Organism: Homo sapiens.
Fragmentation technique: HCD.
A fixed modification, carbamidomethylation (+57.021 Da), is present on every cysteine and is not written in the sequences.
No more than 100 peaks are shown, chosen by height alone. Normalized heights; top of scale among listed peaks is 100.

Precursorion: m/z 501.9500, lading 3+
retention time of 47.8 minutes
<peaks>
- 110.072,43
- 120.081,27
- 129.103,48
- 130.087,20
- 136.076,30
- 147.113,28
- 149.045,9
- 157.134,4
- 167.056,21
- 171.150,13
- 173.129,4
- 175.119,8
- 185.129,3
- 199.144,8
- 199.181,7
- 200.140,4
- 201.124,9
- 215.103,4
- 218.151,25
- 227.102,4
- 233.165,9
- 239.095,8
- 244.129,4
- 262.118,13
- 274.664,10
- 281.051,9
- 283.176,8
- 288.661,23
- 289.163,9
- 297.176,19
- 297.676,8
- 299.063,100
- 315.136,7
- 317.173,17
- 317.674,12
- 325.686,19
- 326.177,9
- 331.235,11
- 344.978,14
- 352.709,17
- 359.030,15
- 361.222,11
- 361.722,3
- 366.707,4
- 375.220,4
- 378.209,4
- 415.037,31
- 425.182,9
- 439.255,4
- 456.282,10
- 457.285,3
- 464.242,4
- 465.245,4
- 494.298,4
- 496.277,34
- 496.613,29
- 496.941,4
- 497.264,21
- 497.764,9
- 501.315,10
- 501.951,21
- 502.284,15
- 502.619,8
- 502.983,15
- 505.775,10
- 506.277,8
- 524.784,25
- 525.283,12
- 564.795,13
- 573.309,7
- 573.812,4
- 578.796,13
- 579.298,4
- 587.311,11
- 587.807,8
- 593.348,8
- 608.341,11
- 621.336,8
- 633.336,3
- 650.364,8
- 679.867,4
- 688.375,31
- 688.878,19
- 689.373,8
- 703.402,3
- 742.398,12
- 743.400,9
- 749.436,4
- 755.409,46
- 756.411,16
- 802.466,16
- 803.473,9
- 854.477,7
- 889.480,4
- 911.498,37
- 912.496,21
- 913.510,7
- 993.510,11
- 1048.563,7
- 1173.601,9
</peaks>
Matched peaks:
147.113 → y1 +K
218.151 → y2 +A
331.235 → y3 +L
494.298 → y4 +Y
608.341 → y5 +N
755.409 → y6 +F
378.209 → y6 2+
854.477 → y7 +V
911.498 → y8 +G
1048.563 → y9 +H
524.784 → y9 2+
688.375 → y12 2+ +DVL
244.129 → b2 +KD
456.282 → b4 +VL
593.348 → b5 +H
297.176 → b5 2+
650.364 → b6 +G
325.686 → b6 2+
749.436 → b7 +V
375.220 → b7 2+
505.775 → b9 2+ +FN
1173.601 → b10 +Y
587.311 → b10 2+
129.103 → y1-H2O
130.087 → y1-NH3
200.140 → y2-H2O
201.124 → y2-NH3
679.867 → y12-NH3 2+
227.102 → b2-NH3
326.177 → b3-NH3
439.255 → b4-NH3
288.661 → b5-NH3 2+
633.336 → b6-NH3
317.173 → b6-NH3 2+
366.707 → b7-NH3 2+
993.510 → b9-NH3
497.264 → b9-NH3 2+
578.796 → b10-NH3 2+
496.277 → parent-NH3 3+
501.951 → parent 3+
157.134 → int. LA-CO
185.129 → int. LA
215.103 → int. DV
262.118 → int. FN
425.182 → int. FNY
465.245 → int. DVLH
110.072 → Imm-H
120.081 → Imm-F
136.076 → Imm-Y
289.163 → b5-NH3 2+ M+1
297.676 → b5 2+ M+1
317.674 → b6-NH3 2+ M+1
457.285 → b4 M+1
496.613 → parent-NH3 3+ M+1
497.764 → b9-NH3 2+ M+1
502.284 → parent 3+ M+1
502.619 → parent 3+ M+2
506.277 → b9 2+ M+1
525.283 → y9 2+ M+1
579.298 → b10-NH3 2+ M+1
688.878 → y12 2+ M+1
689.373 → y12 2+ M+2
756.411 → y6 M+1
912.496 → y8 M+1
Matches: {"KDVLHGVFNYLAK": "99%"}
Chemical formula: C71H110N18O18 | Precursor error: +2.4 ppm | Matched intensity: 67% | Backbone bonds with an ion: 11 of 12 | Source protein: Caspase-5 (CASP5, P51878) | Residues the ladder does not order: V3-L4